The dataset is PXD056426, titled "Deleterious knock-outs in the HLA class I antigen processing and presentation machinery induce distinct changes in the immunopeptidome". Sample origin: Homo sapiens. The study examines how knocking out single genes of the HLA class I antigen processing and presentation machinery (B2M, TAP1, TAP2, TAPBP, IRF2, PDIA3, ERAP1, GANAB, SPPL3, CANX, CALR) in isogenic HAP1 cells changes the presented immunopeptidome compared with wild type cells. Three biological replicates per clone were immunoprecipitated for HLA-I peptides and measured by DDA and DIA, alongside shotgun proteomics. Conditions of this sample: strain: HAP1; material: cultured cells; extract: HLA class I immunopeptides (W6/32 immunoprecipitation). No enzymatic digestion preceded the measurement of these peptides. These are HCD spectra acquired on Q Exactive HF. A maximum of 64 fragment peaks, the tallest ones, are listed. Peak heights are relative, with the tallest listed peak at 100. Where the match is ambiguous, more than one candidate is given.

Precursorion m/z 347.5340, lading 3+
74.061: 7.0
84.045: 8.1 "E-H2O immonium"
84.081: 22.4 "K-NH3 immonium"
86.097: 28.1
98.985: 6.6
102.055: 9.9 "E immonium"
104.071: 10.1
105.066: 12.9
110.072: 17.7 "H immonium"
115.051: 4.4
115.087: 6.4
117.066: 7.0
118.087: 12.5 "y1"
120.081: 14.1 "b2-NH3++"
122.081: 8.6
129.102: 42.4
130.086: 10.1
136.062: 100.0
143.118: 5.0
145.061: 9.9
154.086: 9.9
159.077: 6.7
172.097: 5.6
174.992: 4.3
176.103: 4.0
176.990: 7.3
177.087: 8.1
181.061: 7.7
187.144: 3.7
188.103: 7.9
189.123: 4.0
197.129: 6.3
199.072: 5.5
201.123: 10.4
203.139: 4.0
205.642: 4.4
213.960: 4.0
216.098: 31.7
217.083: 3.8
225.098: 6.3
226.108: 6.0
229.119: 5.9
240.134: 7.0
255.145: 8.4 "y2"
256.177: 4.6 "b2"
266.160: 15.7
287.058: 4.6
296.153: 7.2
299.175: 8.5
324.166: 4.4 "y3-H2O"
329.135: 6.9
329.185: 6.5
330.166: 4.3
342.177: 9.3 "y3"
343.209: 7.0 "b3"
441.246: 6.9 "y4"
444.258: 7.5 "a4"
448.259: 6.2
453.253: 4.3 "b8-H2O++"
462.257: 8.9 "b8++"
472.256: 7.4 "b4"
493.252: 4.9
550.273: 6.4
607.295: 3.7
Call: RVSEKVSHV
Match confidence: near certain, 99%
PTMs: none; Intensity explained: 24%; Bond coverage: 7 of 8; Protein's organism: Homo sapiens; Precursor neutral mass: 1039.580 Da